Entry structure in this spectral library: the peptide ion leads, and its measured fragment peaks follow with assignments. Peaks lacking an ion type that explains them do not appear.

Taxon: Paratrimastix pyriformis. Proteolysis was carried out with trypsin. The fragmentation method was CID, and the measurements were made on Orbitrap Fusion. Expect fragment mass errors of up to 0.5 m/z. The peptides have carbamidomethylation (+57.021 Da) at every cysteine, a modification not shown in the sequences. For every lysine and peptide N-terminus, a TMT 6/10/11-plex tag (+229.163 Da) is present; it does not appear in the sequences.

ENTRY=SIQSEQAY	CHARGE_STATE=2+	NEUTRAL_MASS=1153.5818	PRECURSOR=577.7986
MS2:
[973.5,34] b7
[902.5,87] b6
[774.4,46] b5
[568.9,100] precursor-18^2
[430.3,13] b2
[381.2,20] y3
[253.2,42] y2
[182.2,23] y1
END
ID confidence: 99%

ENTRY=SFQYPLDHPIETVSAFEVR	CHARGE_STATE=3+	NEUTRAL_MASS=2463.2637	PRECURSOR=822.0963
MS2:
[1248.8,91] y11 iso1
[1247.8,100] y11
[1217.7,32] b8
[1200.8,7] b8-18 iso1
[1199.8,9] b8-18
[1151.7,15] y10 iso1
[1150.8,21] y10
[1081.6,70] b7 iso1
[1080.6,98] b7
[1038.7,36] y9 iso1
[1037.6,43] y9
[965.5,13] b6
[958.1,6] b15^2
[948.9,6] b15-18^2
[922.8,9] b14^2
[909.5,19] y8 iso1
[908.5,36] y8
[879.5,8] b13^2
[870.1,19] b13-18^2
[808.4,12] y7 iso1
[807.5,25] y7
[778.7,23] b11^2
[756.5,35] b4 iso1
[755.3,60] b4
[714.6,37] b10^2
[708.3,36] y6
[693.1,34] y12^2
[657.8,9] b9^2
[624.5,38] y11^2
[621.2,10] y5
[609.5,96] b8^2
[592.4,30] b3
[274.2,16] y2
END
ID confidence: 99%